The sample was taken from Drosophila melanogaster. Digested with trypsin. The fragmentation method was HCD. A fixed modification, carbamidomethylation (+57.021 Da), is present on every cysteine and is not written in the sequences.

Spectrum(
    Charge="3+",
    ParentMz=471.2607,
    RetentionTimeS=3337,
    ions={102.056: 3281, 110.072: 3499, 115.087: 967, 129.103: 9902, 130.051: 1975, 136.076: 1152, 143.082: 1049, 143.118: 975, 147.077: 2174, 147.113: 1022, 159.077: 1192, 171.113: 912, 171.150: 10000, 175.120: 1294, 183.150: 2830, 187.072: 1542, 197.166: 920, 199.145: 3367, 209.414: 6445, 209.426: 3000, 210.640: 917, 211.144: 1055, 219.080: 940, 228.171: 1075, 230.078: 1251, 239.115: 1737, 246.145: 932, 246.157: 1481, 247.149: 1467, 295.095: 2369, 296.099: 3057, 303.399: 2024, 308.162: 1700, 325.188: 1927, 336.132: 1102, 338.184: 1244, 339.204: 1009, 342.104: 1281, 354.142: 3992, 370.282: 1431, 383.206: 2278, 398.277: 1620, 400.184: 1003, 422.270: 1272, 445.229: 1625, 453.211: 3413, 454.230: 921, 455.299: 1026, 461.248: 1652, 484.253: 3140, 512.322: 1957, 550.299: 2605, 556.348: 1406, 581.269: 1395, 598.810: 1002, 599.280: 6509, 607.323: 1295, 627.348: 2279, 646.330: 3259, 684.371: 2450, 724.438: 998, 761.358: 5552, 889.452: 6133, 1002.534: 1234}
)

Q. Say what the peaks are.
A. 175.120 = y1 +R, 246.157 = y2 +A, 461.248 = y4 +SQ, 646.330 = y6 +GQ, 761.358 = y7 +D, 889.452 = y8 +K, 445.229 = y8++, 1002.534 = y9 +I, 550.299 = y10++ +P, 607.323 = y11++ +N, 199.145 = b2 +VV, 598.810 = y11-NH3++, 171.150 = a2, 325.188 = internal NPI

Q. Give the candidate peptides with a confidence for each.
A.
#1 VVNPIKDGQSQAR 99%